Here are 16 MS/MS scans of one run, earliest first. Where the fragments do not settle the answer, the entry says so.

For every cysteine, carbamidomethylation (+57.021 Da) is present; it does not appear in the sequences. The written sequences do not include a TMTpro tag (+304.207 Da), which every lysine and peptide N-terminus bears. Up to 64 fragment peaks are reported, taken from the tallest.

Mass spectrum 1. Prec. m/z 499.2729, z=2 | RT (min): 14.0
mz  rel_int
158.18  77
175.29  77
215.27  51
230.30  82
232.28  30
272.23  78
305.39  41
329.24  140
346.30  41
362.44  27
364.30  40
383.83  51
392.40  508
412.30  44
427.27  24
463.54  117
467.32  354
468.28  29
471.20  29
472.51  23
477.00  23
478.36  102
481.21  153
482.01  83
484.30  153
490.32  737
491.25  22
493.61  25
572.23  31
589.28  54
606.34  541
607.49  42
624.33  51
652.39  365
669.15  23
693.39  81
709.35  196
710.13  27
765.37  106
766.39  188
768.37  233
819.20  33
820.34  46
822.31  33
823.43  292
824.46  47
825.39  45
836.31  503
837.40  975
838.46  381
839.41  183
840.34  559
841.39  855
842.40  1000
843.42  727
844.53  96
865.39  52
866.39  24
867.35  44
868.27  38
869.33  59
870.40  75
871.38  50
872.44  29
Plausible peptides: {"SPYGGGR": "secure, 98%"}
Elemental formula: C37[13C]7H69N11[15N]2O13 | Calculated mass: 996.5313 Da | Protein's organism: Homo sapiens | Observed mass: 996.531 Da
Fragment annotation: y1-NH3 at 158.18; y2 at 232.28; y3-NH3 at 272.23; y4-NH3 at 329.24; a1 at 364.30; b1 at 392.40; b2-H2O at 471.20; parent-H2O(2+) at 490.32; y6-NH3 at 589.28; y6 at 606.34; y6 iso1 at 607.49; a3 at 624.33; b3 at 652.39; b4 at 709.35; b5 at 766.39; b6 at 823.43; b6 iso1 at 824.46

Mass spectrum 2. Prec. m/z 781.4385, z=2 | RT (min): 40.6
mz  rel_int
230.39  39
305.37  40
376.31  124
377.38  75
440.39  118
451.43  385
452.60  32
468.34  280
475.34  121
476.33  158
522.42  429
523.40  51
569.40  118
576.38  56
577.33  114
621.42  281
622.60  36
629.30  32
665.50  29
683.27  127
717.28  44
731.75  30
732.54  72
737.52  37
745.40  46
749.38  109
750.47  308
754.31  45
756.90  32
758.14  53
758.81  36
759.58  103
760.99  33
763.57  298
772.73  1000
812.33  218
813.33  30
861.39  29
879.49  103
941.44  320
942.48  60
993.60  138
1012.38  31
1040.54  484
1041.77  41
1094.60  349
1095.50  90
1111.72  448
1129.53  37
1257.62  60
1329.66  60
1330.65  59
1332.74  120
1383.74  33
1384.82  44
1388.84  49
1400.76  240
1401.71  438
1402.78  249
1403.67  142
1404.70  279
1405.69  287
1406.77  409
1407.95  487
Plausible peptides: {"YTNEEVAK": "secure, 99%"}
Elemental formula: C57[13C]14H114N12[15N]4O22 | Calculated mass: 1560.8645 Da | Protein's organism: Homo sapiens | Observed mass: 1560.862 Da
Fragment annotation: a1 or y5(2+) at 440.39; y1 at 451.43; y1 iso1 at 452.60; b1 at 468.34; y2 at 522.42; y2 iso1 at 523.40; b2 at 569.40; y3 at 621.42; y3 iso1 at 622.60; b3-H2O at 665.50; b3 at 683.27; y4-H2O at 732.54; y4 at 750.47; parent-H2O(2+) at 772.73; b4 at 812.33; b4 iso1 at 813.33; y5 at 879.49; b5 at 941.44; b5 iso1 at 942.48; y6 at 993.60; b6 at 1040.54; y7 at 1094.60; y7 iso1 at 1095.50; b7 at 1111.72

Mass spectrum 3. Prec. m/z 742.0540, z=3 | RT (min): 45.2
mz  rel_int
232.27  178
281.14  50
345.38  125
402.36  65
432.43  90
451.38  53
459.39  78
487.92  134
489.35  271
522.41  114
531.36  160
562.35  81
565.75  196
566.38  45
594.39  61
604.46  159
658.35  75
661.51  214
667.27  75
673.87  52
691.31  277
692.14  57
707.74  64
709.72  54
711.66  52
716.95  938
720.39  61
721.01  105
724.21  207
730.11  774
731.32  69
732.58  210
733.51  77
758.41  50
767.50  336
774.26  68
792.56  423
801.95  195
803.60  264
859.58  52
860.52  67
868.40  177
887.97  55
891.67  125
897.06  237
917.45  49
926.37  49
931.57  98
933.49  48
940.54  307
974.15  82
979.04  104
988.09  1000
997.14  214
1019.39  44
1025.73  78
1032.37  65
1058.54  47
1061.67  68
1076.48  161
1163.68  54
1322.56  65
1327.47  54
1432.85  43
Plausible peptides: {"SAVVAAGGGSSGQVTSN[Deamidated]GSIGR": "secure, 99%"}
Elemental formula: C84[13C]7H155N27[15N]2O35 | Calculated mass: 2223.1416 Da | Protein's organism: Homo sapiens | Observed mass: 2223.140 Da
Fragment annotation: y2 at 232.27; y3 at 345.38; y4 at 432.43; b9(2+) at 487.92; y5 at 489.35; b10(2+) at 531.36; b3 at 562.35; b12-H2O(2+) at 594.39; y6 at 604.46; b4 at 661.51; y7 at 691.31; y7 iso1 at 692.14; y16(2+) at 711.66; b14(2+) at 716.95; b5 at 732.58; b5 iso1 at 733.51; b15(2+) at 767.50; y8 at 792.56; b16-H2O(2+) at 801.95; b6 at 803.60; b17-H2O(2+) at 859.58; b17(2+) at 868.40; y9 at 891.67; b18(2+) at 897.06; b19-H2O(2+) at 931.57; b19(2+) at 940.54; b20-H2O(2+) at 988.09; b20(2+) at 997.14; b21(2+) at 1025.73; b10 at 1061.67; y12 at 1163.68; b14 at 1432.85

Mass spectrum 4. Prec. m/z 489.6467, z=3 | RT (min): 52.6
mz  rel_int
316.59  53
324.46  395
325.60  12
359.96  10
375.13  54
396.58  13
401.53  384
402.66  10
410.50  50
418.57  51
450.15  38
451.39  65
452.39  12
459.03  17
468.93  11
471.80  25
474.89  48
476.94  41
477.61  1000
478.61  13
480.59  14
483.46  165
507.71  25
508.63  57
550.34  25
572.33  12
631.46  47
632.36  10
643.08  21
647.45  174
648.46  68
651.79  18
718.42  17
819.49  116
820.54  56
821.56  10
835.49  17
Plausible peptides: {"NIVSTPVK picked at isotope +1": "secure, 99%"}
Elemental formula: C54[13C]14H118N12[15N]4O18 | Calculated mass: 1464.9161 Da | Protein's organism: Homo sapiens | Observed mass: 1465.918 Da (M+1 peak)
Fragment annotation: y3(2+) at 324.46; b5-H2O(2+) at 401.53; y1 at 451.39; y1 iso1 at 452.39; parent-H2O(3+) at 483.46; y2 at 550.34; b3 at 631.46; b3 iso1 at 632.36; y3 at 647.45; y3 iso1 at 648.46; b4 at 718.42; b5 at 819.49; b5 iso1 at 820.54; y5 at 835.49

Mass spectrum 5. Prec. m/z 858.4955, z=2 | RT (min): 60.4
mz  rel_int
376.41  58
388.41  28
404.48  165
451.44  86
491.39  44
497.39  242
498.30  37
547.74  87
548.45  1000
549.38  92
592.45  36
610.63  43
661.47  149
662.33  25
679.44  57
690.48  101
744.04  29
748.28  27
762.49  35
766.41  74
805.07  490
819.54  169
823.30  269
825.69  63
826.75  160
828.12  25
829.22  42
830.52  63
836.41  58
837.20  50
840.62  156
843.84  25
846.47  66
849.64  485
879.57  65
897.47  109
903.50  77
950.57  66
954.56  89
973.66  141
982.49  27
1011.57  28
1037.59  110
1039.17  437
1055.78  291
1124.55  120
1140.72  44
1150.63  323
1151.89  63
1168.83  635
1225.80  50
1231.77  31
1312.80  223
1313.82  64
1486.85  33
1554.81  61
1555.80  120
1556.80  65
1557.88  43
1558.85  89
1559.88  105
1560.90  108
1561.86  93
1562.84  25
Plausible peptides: {"VSTSSMGTLPK": "secure, 99%"}
Elemental formula: C62[13C]14H132N14[15N]4O23S | Calculated mass: 1714.9785 Da | Protein's organism: Homo sapiens | Observed mass: 1714.976 Da
Fragment annotation: a1 at 376.41; b1 at 404.48; y1 at 451.44; b2 at 491.39; y2 at 548.45; y2 iso1 at 549.38; b3 at 592.45; y3 or b4-H2O at 661.47; b4 at 679.44; y4 at 762.49; b5 at 766.41; y5 at 819.54; parent-H2O(2+) at 849.64; b6-H2O at 879.57; b6 at 897.47; y6 at 950.57; b7 at 954.56; y7 or b8-H2O at 1037.59; b8 at 1055.78; y8 at 1124.55; a9 at 1140.72; b9-H2O at 1150.63; b9 at 1168.83; y9 at 1225.80; y10 at 1312.80; y10 iso1 at 1313.82

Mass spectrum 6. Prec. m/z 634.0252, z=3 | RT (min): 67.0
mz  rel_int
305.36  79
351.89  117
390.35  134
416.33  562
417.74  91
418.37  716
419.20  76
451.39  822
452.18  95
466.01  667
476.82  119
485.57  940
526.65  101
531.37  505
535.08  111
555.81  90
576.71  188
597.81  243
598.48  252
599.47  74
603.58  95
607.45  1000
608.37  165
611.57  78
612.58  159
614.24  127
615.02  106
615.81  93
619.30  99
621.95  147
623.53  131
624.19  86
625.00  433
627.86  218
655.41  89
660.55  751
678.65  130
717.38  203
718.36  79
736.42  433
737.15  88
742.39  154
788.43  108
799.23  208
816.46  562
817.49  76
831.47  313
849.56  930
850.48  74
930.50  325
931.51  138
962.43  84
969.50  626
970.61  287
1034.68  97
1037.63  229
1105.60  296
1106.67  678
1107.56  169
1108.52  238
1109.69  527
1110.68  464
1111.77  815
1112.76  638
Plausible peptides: {"QLGVEVPEAQQLQR picked at isotope +1": "uncertain, 50%"}
Observed mass: 1899.054 Da (M+1 peak)
Fragment annotation: y3 at 416.33; y8(2+) at 485.57; y9(2+) at 535.08; b9(2+) at 614.24; parent-H2O(3+) at 627.86; y5-NH3 at 655.41; b10(2+) at 678.65; b11(2+) at 742.39; b12(2+) at 799.23; b5 at 831.47; b6 at 930.50; b6 iso1 at 931.51; y8 at 969.50; y8 iso1 at 970.61

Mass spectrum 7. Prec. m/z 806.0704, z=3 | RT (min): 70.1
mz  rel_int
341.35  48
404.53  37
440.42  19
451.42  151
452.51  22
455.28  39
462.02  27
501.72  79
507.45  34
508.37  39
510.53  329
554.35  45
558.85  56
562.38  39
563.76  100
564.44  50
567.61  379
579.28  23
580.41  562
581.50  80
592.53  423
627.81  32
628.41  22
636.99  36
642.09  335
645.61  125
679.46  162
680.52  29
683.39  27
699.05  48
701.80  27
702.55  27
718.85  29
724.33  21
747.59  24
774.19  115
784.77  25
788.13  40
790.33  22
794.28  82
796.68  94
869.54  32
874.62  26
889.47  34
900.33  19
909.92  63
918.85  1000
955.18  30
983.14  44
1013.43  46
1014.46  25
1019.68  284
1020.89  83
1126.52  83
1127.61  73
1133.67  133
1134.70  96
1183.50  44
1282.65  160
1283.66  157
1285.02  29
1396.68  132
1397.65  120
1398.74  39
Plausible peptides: {"VCCCELGVNPDQVEK picked at isotope +1": "secure, 98%"}
Elemental formula: C88[13C]14H169N23[15N]4O33S3 | Calculated mass: 2414.1889 Da | Protein's organism: Homo sapiens | Observed mass: 2415.189 Da (M+1 peak)
Fragment annotation: y1 at 451.42; y1 iso1 at 452.51; y6(2+) at 510.53; y2-H2O at 562.38; b6(2+) at 563.76; b2 at 564.44; y7(2+) at 567.61; y2 at 580.41; y2 iso1 at 581.50; b7(2+) at 592.53; b8(2+) at 642.09; y9(2+) at 645.61; y3 at 679.46; y3 iso1 at 680.52; b9(2+) at 699.05; b3 at 724.33; b10(2+) at 747.59; b13(2+) at 918.85; b14(2+) at 983.14; b5 at 1013.43; b5 iso1 at 1014.46; y6 at 1019.68; b6 at 1126.52; b6 iso1 at 1127.61; y7 at 1133.67; y7 iso1 at 1134.70; b7 at 1183.50; b8 at 1282.65; b8 iso1 at 1283.66; b9 at 1396.68; b9 iso1 at 1397.65

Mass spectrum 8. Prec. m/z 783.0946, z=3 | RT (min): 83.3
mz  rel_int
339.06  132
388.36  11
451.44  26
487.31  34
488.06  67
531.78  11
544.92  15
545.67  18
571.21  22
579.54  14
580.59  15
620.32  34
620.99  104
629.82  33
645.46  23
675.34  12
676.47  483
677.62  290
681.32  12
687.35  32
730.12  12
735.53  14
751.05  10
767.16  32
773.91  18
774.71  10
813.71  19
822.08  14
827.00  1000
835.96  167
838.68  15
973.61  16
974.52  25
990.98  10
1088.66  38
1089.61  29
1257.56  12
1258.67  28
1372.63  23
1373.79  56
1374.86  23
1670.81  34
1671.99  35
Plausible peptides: {"N[Deamidated]PEPWETVDPTVPQK picked at isotope +1": "uncertain, 50%", "NPEPWETVDPTVPQK picked at isotope +2": "uncertain, 40%"}
Protein's organism: Homo sapiens | Observed mass: 2346.262 Da (M+1 peak)
Fragment annotation, taking the likeliest candidate: y3(2+) at 339.06; y1 at 451.44; y6(2+) at 487.31; b7-H2O(2+) at 571.21; b8-H2O(2+) at 620.99; b8(2+) at 629.82; y3 at 676.47; b9(2+) at 687.35; b12-H2O(2+) at 827.00; b12(2+) at 835.96; y6 at 973.61; y7 at 1088.66; y7 iso1 at 1089.61; b8 at 1258.67; b9 at 1373.79; b9 iso1 at 1374.86; b12 at 1670.81; b12 iso1 at 1671.99

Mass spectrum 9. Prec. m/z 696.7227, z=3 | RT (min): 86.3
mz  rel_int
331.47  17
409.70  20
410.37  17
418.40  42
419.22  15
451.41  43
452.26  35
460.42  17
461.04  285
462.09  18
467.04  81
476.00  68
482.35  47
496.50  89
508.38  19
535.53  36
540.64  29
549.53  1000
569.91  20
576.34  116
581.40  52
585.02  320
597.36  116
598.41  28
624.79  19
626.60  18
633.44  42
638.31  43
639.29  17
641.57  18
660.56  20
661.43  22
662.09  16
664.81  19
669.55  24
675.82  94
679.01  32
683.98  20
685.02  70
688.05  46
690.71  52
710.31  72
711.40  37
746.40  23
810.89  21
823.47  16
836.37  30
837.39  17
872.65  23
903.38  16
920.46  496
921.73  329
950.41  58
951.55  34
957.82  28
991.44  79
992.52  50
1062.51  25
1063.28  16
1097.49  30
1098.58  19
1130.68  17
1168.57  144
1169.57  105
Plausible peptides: {"LYGPTNFAPIIN[Deamidated]HVAR": "secure, 98%"}
Elemental formula: C91[13C]7H151N23[15N]2O25 | Calculated mass: 2087.1489 Da | Protein's organism: Homo sapiens | Observed mass: 2087.146 Da
Fragment annotation: y8(2+) at 461.04; y4 at 482.35; y9(2+) at 496.50; b7(2+) at 549.53; b2 at 581.40; b8(2+) at 585.02; y5 at 597.36; y5 iso1 at 598.41; b9(2+) at 633.44; b3 at 638.31; b3 iso1 at 639.29; y6 at 710.31; y6 iso1 at 711.40; b5 at 836.37; b5 iso1 at 837.39; b13(2+) at 872.65; y8 at 920.46; b14(2+) at 921.73; b6 at 950.41; b6 iso1 at 951.55; y9 at 991.44; y9 iso1 at 992.52; b7 at 1097.49; b7 iso1 at 1098.58; b8 at 1168.57; b8 iso1 at 1169.57

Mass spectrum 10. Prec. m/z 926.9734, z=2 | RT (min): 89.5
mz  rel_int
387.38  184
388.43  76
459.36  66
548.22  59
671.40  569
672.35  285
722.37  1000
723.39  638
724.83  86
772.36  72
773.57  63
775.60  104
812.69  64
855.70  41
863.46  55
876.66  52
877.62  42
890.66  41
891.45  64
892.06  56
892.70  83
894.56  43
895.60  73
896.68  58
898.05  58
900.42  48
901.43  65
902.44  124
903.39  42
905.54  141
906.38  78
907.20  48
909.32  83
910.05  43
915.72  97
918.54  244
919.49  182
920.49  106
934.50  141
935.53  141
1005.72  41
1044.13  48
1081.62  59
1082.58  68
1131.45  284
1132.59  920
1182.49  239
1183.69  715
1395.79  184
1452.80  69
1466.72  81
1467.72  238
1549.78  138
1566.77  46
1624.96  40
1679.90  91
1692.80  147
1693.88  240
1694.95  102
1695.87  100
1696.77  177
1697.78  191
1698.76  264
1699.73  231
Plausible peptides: {"PGPDTFPDYGDVLR": "probable, 90%"}
Elemental formula: C78[13C]7H126N18[15N]2O26 | Calculated mass: 1851.9328 Da | Protein's organism: Homo sapiens | Observed mass: 1851.932 Da
Fragment annotation: y3 at 387.38; b2 at 459.36; b4 at 671.40; b4 iso1 at 672.35; y6 at 722.37; b5 at 772.36; a6 at 891.45; b6-H2O at 901.43; b6-NH3 at 902.44; b6-NH3 iso1 at 903.39; b6 at 919.49; b6 iso1 at 920.49; y8 at 934.50; y9 at 1081.62; b8 at 1131.45; y10 at 1182.49; b11 at 1466.72

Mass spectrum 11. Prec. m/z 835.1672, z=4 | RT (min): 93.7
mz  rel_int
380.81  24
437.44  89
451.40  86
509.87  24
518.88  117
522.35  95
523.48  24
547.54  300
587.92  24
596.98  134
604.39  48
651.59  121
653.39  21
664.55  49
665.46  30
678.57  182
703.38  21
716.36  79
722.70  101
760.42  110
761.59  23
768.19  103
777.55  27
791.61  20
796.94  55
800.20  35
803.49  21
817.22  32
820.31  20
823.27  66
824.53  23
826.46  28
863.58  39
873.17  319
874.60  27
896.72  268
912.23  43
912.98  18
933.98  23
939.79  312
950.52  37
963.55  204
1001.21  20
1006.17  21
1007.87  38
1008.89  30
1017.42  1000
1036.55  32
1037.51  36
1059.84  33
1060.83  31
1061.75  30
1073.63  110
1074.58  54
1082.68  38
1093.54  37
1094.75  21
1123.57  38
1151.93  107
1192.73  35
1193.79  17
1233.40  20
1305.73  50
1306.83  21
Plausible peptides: {"SPDVGLYGVIPECGETYHSDLAEAK plus a sodium ion in place of a proton (+21.982 Da), site not determined": "probable, 90%"}
Protein's organism: Homo sapiens | Observed mass: 3336.640 Da
Fragment annotation: b6(2+) at 437.44; y1 at 451.40; b7(2+) at 518.88; y2 at 522.35; y2 iso1 at 523.48; b8(2+) at 547.54; b9(2+) or y13-H2O(3+) at 596.98; b3 at 604.39; y3 at 651.59; y15(3+) at 678.57; b4 at 703.38; b5 at 760.42; b5 iso1 at 761.59; y18(3+) at 768.19; y21-H2O(3+) or b21(3+) at 873.17; b16(2+) at 1001.21; y15(2+) at 1017.42; b7 at 1036.55; y7 at 1037.51; y16(2+) or b17-H2O(2+) at 1073.63; b17(2+) at 1082.68; b8 at 1093.54; y18(2+) at 1151.93; b9 at 1192.73; b9 iso1 at 1193.79; b10 at 1305.73; b10 iso1 at 1306.83

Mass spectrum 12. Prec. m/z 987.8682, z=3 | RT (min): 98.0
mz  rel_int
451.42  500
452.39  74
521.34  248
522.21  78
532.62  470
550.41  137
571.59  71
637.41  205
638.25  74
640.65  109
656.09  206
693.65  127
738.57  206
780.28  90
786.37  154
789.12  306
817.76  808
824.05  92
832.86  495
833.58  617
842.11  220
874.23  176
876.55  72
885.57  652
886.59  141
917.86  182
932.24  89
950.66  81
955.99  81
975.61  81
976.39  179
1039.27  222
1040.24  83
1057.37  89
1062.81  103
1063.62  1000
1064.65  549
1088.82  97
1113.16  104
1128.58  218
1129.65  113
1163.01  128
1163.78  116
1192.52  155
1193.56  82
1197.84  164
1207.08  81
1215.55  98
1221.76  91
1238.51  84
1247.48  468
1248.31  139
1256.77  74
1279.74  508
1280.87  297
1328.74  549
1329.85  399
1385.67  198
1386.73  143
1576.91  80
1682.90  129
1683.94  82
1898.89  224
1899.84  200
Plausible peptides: {"TDPPAVN[Deamidated]GASLGPSISEPDLTSVK": "probable, 85%"}
Elemental formula: C117[13C]14H215N27[15N]4O45 | Calculated mass: 2960.5839 Da | Protein's organism: Homo sapiens | Observed mass: 2960.583 Da
Fragment annotation: y1 at 451.42; y1 iso1 at 452.39; b2 at 521.34; b2 iso1 at 522.21; y7(2+) at 532.62; y2 at 550.41; y3 at 637.41; y3 iso1 at 638.25; y9(2+) at 640.65; b12(2+) at 693.65; y4 at 738.57; b5 at 786.37; y12(2+) at 789.12; y13(2+) at 817.76; b15-H2O(2+) at 832.86; b15(2+) at 842.11; y14(2+) at 874.23; b16-H2O(2+) at 876.55; b6 or b16(2+) at 885.57; y15(2+) at 917.86; y18(2+) at 1039.27; y7 at 1063.62; y7 iso1 at 1064.65; y19(2+) at 1088.82; b9 at 1128.58; b9 iso1 at 1129.65; b21(2+) at 1163.01; b22-H2O(2+) at 1197.84; b22(2+) at 1207.08; b10 at 1215.55; b23-H2O(2+) at 1247.48; y9 at 1279.74; y9 iso1 at 1280.87; b11 at 1328.74; b11 iso1 at 1329.85; b12 at 1385.67; b12 iso1 at 1386.73; y12 at 1576.91; b15 at 1682.90; b15 iso1 at 1683.94; b17 at 1898.89; b17 iso1 at 1899.84

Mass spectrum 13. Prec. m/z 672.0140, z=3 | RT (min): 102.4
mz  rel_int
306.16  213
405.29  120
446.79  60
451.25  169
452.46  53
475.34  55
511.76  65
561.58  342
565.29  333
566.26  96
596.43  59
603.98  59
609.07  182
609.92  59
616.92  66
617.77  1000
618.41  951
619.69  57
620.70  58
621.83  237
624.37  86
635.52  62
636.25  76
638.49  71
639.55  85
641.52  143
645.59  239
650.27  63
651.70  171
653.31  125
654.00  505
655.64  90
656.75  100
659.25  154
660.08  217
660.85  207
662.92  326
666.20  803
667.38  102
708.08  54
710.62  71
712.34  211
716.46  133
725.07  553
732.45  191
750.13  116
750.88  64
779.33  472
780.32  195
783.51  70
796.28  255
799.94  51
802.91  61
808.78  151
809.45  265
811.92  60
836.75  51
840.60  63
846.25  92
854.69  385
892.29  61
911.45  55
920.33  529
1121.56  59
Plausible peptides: {"VASGICDNLLTCVMR picked at isotope +1": "secure, 99%"}
Elemental formula: C77[13C]7H146N22[15N]2O26S3 | Calculated mass: 2012.0178 Da | Protein's organism: Homo sapiens | Observed mass: 2013.020 Da (M+1 peak)
Fragment annotation: y2 at 306.16; y3 at 405.29; b2 at 475.34; b8(2+) or y9(2+) at 561.58; y4 at 565.29; y4 iso1 at 566.26; b9(2+) at 617.77; y10(2+) at 641.52; b11(2+) at 725.07; b5 at 732.45; y6 at 779.33; y6 iso1 at 780.32; b13(2+) at 854.69; b14(2+) at 920.33

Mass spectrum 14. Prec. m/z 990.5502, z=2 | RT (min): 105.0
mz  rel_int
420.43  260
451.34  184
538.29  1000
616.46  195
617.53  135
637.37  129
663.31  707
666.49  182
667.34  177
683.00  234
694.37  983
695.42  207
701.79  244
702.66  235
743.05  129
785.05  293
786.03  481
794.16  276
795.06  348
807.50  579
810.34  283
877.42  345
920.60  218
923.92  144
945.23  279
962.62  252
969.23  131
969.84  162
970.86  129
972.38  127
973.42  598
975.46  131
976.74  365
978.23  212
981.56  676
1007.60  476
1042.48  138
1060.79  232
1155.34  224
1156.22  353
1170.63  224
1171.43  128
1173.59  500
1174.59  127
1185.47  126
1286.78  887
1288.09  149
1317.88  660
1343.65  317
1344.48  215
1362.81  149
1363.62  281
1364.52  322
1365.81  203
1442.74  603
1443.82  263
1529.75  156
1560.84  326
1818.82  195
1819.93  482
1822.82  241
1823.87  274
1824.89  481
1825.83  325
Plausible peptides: {"DQDFYSLLGVSK": "secure, 99%"}
Elemental formula: C78[13C]14H144N16[15N]4O27 | Calculated mass: 1979.0861 Da | Protein's organism: Homo sapiens | Observed mass: 1979.086 Da
Fragment annotation: y1 at 451.34; y2 at 538.29; y3 at 637.37; b3 at 663.31; y4 at 694.37; y4 iso1 at 695.42; y5 at 807.50; b4 at 810.34; y6 at 920.60; b5 at 973.42; parent-H2O(2+) at 981.56; y7 at 1007.60; b6-H2O at 1042.48; y8 at 1170.63; b7 at 1173.59; b7 iso1 at 1174.59; b8 at 1286.78; y9 at 1317.88; b9 at 1343.65; b9 iso1 at 1344.48; b10 at 1442.74; b10 iso1 at 1443.82; b11 at 1529.75; y11 at 1560.84

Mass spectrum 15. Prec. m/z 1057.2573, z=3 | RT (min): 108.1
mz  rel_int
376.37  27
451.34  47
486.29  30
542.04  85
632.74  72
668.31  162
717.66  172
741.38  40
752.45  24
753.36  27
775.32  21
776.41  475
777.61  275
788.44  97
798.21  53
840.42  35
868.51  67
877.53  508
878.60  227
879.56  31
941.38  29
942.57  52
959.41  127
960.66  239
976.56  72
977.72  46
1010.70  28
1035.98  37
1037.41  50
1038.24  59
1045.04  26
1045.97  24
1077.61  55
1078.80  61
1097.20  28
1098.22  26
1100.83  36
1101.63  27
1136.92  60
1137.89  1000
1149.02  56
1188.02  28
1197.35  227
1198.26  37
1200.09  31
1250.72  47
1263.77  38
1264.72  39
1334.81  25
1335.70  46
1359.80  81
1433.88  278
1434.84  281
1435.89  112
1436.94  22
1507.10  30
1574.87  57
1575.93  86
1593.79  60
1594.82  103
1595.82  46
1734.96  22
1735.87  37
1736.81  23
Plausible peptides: {"APGSLVISAYAVCPDITATVTPDLK picked at isotope +2": "secure, 99%"}
Elemental formula: C130[13C]14H237N29[15N]4O43S | Calculated mass: 3166.7445 Da | Protein's organism: Homo sapiens | Observed mass: 3168.750 Da (M+2 peak)
Fragment annotation: y1 at 451.34; b12(2+) at 717.66; y4 at 776.41; y4 iso1 at 777.61; y12(2+) or b13-H2O(2+) at 788.44; y5 at 877.53; y5 iso1 at 878.60; b7 at 942.57; y6 at 976.56; y6 iso1 at 977.72; b17(2+) at 1010.70; y7 at 1077.61; b10 at 1263.77; b11 at 1334.81; b12 at 1433.88; b12 iso1 at 1434.84; y12 at 1574.87; b13 at 1593.79; y13 at 1734.96

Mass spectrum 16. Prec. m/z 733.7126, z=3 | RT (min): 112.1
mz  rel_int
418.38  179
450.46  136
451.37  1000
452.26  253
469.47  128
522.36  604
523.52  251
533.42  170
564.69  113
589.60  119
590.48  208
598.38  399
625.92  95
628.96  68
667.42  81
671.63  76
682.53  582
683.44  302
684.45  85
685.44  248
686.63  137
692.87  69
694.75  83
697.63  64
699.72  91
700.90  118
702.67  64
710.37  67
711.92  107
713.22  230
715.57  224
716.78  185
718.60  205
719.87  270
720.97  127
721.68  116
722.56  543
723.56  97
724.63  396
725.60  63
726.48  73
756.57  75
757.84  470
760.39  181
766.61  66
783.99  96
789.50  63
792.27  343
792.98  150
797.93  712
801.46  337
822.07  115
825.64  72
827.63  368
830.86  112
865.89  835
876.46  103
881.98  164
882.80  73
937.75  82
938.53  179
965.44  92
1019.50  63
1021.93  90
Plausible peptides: {"LPSS[Phospho]PVYEDAASFK": "favoured, 75%", "LPS[Phospho]SPVYEDAASFK": "outside chance, 20%", "LPSSPVY[Phospho]EDAASFK": "outside chance, 5%"}
Protein's organism: Homo sapiens | Observed mass: 2198.116 Da
Fragment annotation, taking the likeliest candidate: b1 at 418.38; y1 at 451.37; y1 iso1 at 452.26; y2 at 598.38; y9(2+) or y3-H2O at 667.42; y3 at 685.44; y3 iso1 at 686.63; b10(2+) at 722.56; y4 at 756.57; b11(2+) at 757.84; b12(2+) at 801.46; y5 at 827.63

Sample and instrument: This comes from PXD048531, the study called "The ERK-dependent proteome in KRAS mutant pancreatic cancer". Species sampled: Homo sapiens. The study maps ERK-dependent protein and phosphosite changes in KRAS mutant pancreatic cancer cell lines treated with the selective ERK1/2 inhibitor SCH772984 or DMSO for 1 and 24 h. Each cell line forms one TMTpro 16-plex set (quadruplicates per condition and time), fractionated by high-pH reversed phase and analysed for global proteome and Fe-NTA/TiO2-enriched phosphoproteome. Recorded for this sample: material: cultured cells; health: pancreatic ductal adenocarcinoma (KRAS mutant); extract: total peptides (global proteome); multiplexed conditions: SCH772984 1 uM vs vehicle (DMSO), 1 h and 24 h; fraction: 15. Proteolysis: trypsin. Instrument used: Orbitrap Fusion Lumos. Fragmentation used: CID. Fragment masses are of low resolution, good to about 0.5 m/z.